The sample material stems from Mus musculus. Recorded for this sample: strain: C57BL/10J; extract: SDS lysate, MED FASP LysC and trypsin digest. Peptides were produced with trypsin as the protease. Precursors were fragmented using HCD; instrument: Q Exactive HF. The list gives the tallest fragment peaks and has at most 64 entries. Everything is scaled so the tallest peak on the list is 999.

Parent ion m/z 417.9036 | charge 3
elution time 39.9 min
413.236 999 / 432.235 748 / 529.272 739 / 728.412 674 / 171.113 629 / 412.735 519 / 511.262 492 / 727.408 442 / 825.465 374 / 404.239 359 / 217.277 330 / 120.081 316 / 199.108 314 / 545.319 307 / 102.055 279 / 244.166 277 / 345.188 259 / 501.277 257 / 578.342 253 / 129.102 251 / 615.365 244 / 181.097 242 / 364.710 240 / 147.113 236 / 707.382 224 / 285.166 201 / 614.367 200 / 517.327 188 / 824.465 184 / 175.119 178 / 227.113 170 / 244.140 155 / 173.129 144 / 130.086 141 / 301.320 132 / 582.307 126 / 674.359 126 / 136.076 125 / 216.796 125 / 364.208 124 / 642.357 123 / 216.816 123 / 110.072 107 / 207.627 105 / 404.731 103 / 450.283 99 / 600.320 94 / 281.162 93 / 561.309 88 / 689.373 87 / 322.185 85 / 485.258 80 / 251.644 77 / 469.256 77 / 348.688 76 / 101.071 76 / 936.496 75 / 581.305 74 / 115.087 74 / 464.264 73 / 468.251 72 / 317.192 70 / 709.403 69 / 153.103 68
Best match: RGAFLEQFRK
How sure: very strong, 99%
Modified residues: none | Molecular formula: C57H90N18O14 | Calculated mass: 1250.6884 Da | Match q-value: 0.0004 | Source protein: Tubulin gamma-2 chain (Tubg2, Q8VCK3) | Position in protein: 401-410 | Measured neutral mass: 1250.689 Da
Assignments:
413.236 999 ? / 432.235 748 b4 / 529.272 739 ? / 728.412 674 ? / 171.113 629 ? / 412.735 519 ? / 511.262 492 ? / 727.408 442 ? / 825.465 374 ? / 404.239 359 a4 / 217.277 330 ? / 120.081 316 F immonium / 199.108 314 ? / 545.319 307 b5 / 102.055 279 E immonium / 244.166 277 ? / 345.188 259 y5-H2O++ / 501.277 257 ? / 578.342 253 y4 / 129.102 251 y1-H2O / 615.365 244 ? / 181.097 242 ? / 364.710 240 ? / 147.113 236 y1 / 707.382 224 y5 / 285.166 201 b3 / 614.367 200 ? / 517.327 188 a5 / 824.465 184 ? / 175.119 178 ? / 227.113 170 ? / 244.140 155 ? / 173.129 144 ? / 130.086 141 y1-NH3 / 301.320 132 ? / 582.307 126 ? / 674.359 126 b6 / 136.076 125 ? / 216.796 125 ? / 364.208 124 ? / 642.357 123 ? / 216.816 123 ? / 110.072 107 ? / 207.627 105 ? / 404.731 103 ? / 450.283 99 y3 / 600.320 94 ? / 281.162 93 y4-NH3++ / 561.309 88 y4-NH3 / 689.373 87 y5-H2O / 322.185 85 ? / 485.258 80 ? / 251.644 77 ? / 469.256 77 ? / 348.688 76 ? / 101.071 76 Q immonium / 936.496 75 ? / 581.305 74 ? / 115.087 74 ? / 464.264 73 ? / 468.251 72 ? / 317.192 70 ? / 709.403 69 ? / 153.103 68 ?
Probably co-isolated: SRTPSLPTPPTREPK (4+, m/z 416.73): b2 244.140, y2 244.166, b5 529.272, b6 642.357, y6 727.408, y7 824.465